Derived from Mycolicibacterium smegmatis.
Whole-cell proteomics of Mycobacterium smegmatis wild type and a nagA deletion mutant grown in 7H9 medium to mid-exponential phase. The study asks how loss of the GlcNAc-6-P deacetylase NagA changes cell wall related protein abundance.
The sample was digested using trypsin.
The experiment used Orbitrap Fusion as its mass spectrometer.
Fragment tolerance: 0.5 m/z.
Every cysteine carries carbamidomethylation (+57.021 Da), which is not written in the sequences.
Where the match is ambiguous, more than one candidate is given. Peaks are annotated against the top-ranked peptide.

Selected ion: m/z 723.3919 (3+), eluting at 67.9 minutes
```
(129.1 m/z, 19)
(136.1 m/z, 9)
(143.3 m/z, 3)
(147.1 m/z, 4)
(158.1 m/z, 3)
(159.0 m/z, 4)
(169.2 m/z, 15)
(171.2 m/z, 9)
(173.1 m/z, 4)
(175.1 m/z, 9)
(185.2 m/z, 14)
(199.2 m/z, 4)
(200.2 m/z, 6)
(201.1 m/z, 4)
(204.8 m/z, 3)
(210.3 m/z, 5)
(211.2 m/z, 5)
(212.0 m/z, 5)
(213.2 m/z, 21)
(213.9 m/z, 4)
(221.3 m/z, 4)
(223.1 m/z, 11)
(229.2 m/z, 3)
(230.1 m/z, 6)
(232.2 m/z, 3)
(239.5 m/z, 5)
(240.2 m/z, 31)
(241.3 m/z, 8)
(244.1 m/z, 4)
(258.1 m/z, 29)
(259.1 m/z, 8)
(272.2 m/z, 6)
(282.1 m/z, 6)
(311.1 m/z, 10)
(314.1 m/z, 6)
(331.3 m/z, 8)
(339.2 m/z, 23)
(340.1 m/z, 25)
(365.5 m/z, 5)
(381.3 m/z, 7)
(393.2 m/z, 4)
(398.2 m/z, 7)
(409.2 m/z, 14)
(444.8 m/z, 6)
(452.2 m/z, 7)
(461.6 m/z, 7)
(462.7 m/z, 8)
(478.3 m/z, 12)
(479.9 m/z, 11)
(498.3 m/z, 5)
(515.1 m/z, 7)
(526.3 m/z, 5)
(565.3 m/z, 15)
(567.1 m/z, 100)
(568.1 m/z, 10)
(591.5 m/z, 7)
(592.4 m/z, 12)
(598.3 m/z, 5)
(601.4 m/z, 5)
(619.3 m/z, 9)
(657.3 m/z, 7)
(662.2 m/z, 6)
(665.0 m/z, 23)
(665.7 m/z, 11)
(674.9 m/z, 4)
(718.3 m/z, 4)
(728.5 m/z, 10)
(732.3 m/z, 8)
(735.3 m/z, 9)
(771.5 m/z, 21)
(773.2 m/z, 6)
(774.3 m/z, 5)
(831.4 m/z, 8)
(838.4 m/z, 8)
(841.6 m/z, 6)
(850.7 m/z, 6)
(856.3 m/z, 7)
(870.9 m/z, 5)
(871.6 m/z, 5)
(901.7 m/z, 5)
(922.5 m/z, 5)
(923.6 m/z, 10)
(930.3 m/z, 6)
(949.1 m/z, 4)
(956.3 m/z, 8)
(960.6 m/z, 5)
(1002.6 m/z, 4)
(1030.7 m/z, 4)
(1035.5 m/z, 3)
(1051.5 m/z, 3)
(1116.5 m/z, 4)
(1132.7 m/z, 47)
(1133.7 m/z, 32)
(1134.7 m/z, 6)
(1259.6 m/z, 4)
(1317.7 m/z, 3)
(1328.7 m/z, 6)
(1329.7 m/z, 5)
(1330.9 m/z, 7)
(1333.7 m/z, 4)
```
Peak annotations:
- y1 +R, 175.1
- y3 +GV, 331.3
- y4 +F, 478.3
- y5 +I, 591.5
- y6 +H, 728.5
- y8 +GH, 922.5
- y9 +L, 1035.5
- y10 +P, 1132.7
- y12 +PV, 1328.7
- y12(2+), 665.0
- y18(2+), 956.3
- b2 +EQ, 258.1
- b3-H2O, 339.2
- b3-NH3, 340.1
- a2, 230.1
- y10(2+) or y16(3+), 567.1
- y12 13C, 1329.7
Match: EQVLSAPDPVPLGHHIFGVR - secure, 99%
Modifications: none
Error: +0.0 ppm
Intensity explained: 34%
Bond coverage: 10 of 19
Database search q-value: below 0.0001
Neutral mass: 2167.154 Da
Order taken from the database: E1-Q2, V3-D8, P9-V10, G13-H14, G18-V19